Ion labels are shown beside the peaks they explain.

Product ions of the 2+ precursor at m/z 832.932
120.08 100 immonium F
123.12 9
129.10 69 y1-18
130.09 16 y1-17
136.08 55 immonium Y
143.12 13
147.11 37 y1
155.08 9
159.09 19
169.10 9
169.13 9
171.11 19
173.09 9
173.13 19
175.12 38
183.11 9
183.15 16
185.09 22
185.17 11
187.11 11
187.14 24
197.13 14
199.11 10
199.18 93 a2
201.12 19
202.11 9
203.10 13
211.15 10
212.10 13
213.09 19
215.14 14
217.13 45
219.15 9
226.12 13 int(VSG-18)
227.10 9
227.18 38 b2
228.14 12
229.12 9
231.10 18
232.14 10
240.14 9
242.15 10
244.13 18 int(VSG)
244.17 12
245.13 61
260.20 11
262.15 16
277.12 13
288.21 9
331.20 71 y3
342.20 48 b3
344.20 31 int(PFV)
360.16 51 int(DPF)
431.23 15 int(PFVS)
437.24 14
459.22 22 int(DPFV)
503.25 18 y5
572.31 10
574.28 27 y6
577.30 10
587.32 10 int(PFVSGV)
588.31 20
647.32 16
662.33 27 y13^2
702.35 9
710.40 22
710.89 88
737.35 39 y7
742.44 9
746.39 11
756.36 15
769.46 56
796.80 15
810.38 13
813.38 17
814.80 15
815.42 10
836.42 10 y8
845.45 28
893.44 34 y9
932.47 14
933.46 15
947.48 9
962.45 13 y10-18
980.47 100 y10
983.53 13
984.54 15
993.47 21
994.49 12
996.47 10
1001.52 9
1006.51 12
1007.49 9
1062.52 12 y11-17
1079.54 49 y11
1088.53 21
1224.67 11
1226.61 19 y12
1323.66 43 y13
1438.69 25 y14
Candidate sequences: {"LIDPFVSGVYAGDPSK": "confident, 99%"}
PTMs: none
Molecular formula: C77H117N17O24
Monoisotopic mass: 1663.8457 Da
Bonds covered: 12 of 15
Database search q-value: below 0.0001
Protein match: Protoporphyrinogen oxidase (PPX, D7FU83)
Location: 212-227
Organism: Ectocarpus siliculosus

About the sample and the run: The sample was sourced from Ectocarpus siliculosus. Recorded for this sample: strain: Ec32; material: histones from isolated nuclei; extract: acid-extracted histones, SDS-PAGE gel band, protease digest. The proteins had been digested by trypsin. Data were collected with HCD fragmentation on Q Exactive HF-X.